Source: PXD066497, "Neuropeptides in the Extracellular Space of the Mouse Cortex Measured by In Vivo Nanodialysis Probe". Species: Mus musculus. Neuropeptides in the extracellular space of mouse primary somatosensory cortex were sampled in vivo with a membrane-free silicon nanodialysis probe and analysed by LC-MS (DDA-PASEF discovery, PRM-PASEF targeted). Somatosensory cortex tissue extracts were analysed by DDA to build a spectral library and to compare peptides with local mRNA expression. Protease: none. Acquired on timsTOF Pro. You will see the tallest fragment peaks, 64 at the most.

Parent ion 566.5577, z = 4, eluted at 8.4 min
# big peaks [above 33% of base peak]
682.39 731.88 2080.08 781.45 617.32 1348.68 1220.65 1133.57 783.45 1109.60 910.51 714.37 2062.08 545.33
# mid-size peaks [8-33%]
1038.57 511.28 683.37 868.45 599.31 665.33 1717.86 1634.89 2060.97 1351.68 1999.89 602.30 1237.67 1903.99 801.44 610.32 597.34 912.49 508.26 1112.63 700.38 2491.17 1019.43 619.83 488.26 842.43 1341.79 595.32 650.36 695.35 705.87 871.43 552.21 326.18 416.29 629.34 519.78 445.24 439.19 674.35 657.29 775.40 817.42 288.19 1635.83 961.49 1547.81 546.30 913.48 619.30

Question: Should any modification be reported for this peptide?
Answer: No, none to report.

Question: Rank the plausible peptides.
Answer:
  AIGTGKTATPQQAQEVHEKLR - high, 99%

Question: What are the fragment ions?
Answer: y3 416.29 | y12^3 488.26 | b6-NH3 511.28 | y8^2 519.78 | y4 545.33 | y9-H2O^2 546.30 | y10-H2O^2 610.32 | y11-H2O^2 674.35 | y5 682.39 | y11^2 683.37 | y12^2 731.88 | y6 781.45 | b9-H2O 783.45 | b9 801.44 | y15^2 868.45 | y7 910.51 | y8 1038.57 | y9 1109.60 | y10-NH3 1220.65 | y10 1237.67 | y11-NH3 1348.68 | y14 1634.89 | y15-H2O 1717.86 | y17-NH3 1903.99 | y19-NH3 2062.08